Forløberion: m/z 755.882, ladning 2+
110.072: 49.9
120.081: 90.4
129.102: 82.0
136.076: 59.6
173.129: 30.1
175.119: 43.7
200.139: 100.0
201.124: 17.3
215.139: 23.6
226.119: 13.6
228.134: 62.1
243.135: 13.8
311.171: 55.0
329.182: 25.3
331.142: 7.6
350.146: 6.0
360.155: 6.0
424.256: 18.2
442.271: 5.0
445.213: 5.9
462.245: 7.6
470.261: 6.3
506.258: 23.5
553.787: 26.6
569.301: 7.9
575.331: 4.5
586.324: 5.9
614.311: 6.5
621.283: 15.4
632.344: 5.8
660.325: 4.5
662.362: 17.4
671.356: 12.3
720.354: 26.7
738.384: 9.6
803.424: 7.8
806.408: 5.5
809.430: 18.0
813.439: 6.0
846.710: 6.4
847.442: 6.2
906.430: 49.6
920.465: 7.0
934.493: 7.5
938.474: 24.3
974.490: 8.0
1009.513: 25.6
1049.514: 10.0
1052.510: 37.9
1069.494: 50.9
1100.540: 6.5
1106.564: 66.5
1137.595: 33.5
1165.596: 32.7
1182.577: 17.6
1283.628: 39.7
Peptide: NITLYWVDTTER (prob. 99%)
PTMs: none
Chemical formula: C68H103N17O22
Monoisotopic mass: 1509.7464 Da
Share of listed intensity explained: 45%
Bond coverage: 8 of 11
Protein: Treslin (Ticrr, Q8BQ33)
Protein positions: 208-219
Protein's organism: Mus musculus
Labelled peaks:
ion	m/z
Y immonium	136.076
y(1)	175.119
a(2)	200.139
int. IT	215.139
b(2)	228.134
b(3)-H2O	311.171
b(3)	329.182
b(4)-H2O	424.256
y(4)	506.258
y(5)	621.283
y(6)	720.354
y(7)	906.430
y(8)	1069.494
y(9)	1182.577
y(10)	1283.628

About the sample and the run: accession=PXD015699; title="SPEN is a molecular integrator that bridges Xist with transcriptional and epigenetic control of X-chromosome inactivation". Sample source (organism): Mus musculus. Sample details: material: nuclear extract; extract: GFP-trap immunoprecipitate. The protease here was trypsin. These are HCD spectra acquired on Q Exactive HF-X.